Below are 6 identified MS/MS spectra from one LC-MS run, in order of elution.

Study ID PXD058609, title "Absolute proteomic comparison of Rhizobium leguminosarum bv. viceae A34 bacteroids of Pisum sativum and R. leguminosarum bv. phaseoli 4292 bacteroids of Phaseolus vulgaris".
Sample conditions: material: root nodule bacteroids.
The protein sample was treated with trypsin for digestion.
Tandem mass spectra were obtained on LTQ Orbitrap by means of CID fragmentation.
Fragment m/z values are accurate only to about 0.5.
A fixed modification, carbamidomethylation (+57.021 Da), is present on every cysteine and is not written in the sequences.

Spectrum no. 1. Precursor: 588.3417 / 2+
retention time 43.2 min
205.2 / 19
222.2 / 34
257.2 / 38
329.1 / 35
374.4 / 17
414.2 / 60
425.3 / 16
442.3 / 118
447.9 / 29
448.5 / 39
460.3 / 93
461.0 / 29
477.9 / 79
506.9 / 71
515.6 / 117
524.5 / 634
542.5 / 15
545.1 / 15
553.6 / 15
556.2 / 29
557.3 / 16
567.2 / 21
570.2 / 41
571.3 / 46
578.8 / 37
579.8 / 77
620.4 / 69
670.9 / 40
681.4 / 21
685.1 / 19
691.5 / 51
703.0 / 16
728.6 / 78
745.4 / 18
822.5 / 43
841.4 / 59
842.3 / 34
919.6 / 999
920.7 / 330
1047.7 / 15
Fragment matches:
y6: 620.4
y7: 691.5
y8: 822.5
y9: 919.6
y9++: 460.3
y10++: 524.5
b2: 257.2
y9 M+1: 920.7
First choice: KKPMAGFIAGR, 99%
Explained intensity: 64%
Bonds covered: 5 of 10
Species: Rhizobium leguminosarum
Observed mass: 1174.669 Da

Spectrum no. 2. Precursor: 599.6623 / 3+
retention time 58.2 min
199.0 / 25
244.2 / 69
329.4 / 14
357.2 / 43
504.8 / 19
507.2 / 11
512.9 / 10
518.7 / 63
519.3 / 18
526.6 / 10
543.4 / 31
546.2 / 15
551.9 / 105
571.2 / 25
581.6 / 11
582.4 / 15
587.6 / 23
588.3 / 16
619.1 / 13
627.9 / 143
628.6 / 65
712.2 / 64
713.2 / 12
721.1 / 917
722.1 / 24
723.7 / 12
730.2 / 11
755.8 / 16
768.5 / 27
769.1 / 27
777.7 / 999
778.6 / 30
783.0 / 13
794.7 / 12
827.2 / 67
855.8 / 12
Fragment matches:
y11++: 627.9
y12++: 721.1
y13++: 777.7
y14++: 827.2
y14+++: 551.9
b3: 244.2
b4: 357.2
b5: 543.4
First choice: SGVLWNQVVTETHKAK, 99%
Explained intensity: 79%
Bonds covered: 4 of 15
Species: Rhizobium leguminosarum
Observed mass: 1795.965 Da

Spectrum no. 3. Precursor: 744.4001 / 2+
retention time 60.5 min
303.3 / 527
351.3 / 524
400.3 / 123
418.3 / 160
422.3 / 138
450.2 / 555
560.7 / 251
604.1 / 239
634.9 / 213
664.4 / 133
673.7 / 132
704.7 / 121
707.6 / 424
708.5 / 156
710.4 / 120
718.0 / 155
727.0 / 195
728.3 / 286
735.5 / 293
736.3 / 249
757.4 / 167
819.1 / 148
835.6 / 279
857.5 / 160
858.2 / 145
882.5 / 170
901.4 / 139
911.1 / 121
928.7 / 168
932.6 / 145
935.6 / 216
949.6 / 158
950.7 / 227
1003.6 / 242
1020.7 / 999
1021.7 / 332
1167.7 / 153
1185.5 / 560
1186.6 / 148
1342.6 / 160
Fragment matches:
y3: 303.3
y4: 418.3
y7: 707.6
y8: 835.6
y9: 949.6
y10: 1020.7
y12++: 604.1
b9: 928.7
b12: 1185.5
y4-H2O: 400.3
y9-NH3: 932.6
y10-NH3: 1003.6
b4-H2O: 351.3
b5-H2O: 450.2
b12-H2O: 1167.7
y11++ or y6: 560.7
precursor-H2O++: 735.5
y7 M+1: 708.5
y10 M+1: 1021.7
b12 M+1: 1186.6
First choice: (pyro)-QGISVANKFAADGVK, 99%
Explained intensity: 65%
Bonds covered: 8 of 14
Observed mass: 1486.786 Da

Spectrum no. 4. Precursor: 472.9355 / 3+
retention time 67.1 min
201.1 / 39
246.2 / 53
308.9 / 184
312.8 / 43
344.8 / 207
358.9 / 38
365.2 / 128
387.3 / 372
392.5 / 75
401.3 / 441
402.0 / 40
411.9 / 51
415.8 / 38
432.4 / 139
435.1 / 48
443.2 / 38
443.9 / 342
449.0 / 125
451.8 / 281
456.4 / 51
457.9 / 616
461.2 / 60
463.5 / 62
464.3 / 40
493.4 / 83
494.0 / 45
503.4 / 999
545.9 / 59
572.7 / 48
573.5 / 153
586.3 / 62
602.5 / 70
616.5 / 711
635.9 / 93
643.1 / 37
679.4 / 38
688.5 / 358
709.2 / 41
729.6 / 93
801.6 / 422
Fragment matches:
y2: 246.2
y4: 432.4
y5: 503.4
y6: 616.5
y6++: 308.9
y7: 729.6
y7++: 365.2
b5: 573.5
b6: 688.5
b6++: 344.8
b7: 801.6
b7++: 401.3
b8++: 457.9
b9++: 493.4
y9-H2O++: 463.5
b4-H2O: 456.4
b8-H2O++: 449.0
First choice: M(ox)LRGVDILADAVK, 99%
Explained intensity: 71%
Bonds covered: 6 of 12
Observed mass: 1415.785 Da

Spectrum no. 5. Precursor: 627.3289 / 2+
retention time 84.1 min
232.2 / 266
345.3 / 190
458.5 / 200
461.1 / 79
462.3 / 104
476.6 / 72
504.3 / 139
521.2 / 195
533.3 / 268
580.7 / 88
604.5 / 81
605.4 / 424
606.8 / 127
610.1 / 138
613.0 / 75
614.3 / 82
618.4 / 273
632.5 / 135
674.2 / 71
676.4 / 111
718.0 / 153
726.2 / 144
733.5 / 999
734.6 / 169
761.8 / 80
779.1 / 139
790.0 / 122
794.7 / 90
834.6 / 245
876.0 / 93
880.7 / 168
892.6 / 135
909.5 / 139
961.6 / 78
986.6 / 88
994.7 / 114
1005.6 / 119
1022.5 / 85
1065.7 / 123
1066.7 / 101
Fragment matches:
y3: 345.3
y4: 458.5
y5: 605.4
y6: 676.4
y7: 733.5
y8: 880.7
y9: 994.7
y10: 1065.7
y10++: 533.3
b5: 521.2
b9: 909.5
b10: 1022.5
b5-NH3: 504.3
b9-NH3: 892.6
b10-NH3: 1005.6
y2 or a3: 232.2
precursor-H2O++: 618.4
y7 M+1: 734.6
y10 M+1: 1066.7
First choice: GMANFGAFILGR, 99%
Explained intensity: 65%
Bonds covered: 9 of 11
Species: Rhizobium leguminosarum
Observed mass: 1252.643 Da

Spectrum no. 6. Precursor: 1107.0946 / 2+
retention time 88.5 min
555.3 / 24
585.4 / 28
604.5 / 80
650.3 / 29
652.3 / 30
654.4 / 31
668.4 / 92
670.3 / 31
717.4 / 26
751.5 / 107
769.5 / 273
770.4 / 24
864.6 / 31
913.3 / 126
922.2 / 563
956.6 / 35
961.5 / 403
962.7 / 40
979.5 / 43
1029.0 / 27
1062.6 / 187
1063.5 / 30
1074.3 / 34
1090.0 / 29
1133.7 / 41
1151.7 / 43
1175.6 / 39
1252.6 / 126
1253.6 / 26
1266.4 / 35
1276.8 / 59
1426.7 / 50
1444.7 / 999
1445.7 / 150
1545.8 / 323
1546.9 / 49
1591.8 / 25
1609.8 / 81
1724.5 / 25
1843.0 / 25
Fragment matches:
y5: 604.5
y6: 717.4
y7: 864.6
y8: 961.5
y9: 1062.6
y10: 1175.6
y11: 1276.8
y13: 1444.7
y14: 1545.8
y17: 1843.0
y17++: 922.2
y18++: 979.5
b6: 555.3
b7: 668.4
b8: 769.5
b12: 1151.7
b13: 1252.6
b16: 1609.8
y13-H2O: 1426.7
y17-H2O++: 913.3
b7-H2O: 650.3
b8-H2O: 751.5
b12-H2O: 1133.7
b16-H2O: 1591.8
b8 M+1: 770.4
y8 M+1: 962.7
y9 M+1: 1063.5
b13 M+1: 1253.6
y13 M+1: 1445.7
y14 M+1: 1546.9
First choice: GVVDPSLTPATLTPFIDLNDK, 85%; alternatively GVVDPSLTPATLTPFIDINDK, 15%
I/L variants: identical fragment masses.
Explained intensity: 93%
Bonds covered: 12 of 20
Species: Rhizobium leguminosarum
Observed mass: 2212.175 Da